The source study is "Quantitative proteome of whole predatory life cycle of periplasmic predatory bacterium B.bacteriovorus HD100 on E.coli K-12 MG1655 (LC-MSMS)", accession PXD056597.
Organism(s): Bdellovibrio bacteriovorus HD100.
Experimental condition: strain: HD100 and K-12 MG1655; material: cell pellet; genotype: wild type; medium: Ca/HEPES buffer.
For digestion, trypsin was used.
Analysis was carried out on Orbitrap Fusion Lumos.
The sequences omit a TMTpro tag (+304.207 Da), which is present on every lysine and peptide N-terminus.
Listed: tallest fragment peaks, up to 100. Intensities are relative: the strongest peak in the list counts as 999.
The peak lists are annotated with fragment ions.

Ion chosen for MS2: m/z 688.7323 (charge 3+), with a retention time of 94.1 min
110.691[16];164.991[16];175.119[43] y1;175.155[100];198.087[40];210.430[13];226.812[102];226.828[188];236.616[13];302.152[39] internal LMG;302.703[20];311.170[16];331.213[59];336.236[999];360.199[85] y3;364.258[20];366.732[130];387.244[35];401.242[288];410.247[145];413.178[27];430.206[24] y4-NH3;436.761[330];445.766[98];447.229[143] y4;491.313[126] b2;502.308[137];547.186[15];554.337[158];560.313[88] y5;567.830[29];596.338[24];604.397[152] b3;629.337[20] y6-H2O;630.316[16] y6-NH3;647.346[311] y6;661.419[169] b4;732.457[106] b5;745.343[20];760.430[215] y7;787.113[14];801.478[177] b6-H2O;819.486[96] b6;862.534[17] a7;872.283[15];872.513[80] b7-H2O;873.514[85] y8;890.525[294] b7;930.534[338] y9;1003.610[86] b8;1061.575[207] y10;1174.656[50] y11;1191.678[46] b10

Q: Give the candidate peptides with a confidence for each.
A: SVLGASALMGLLSLSGQR - 99%

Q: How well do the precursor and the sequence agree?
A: The m/z should be 688.7317 in theory, so the error is +0.8 ppm.

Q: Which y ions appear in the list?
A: y1, y3, y4, y5, y6, y7, y8, y9, y10 and y11.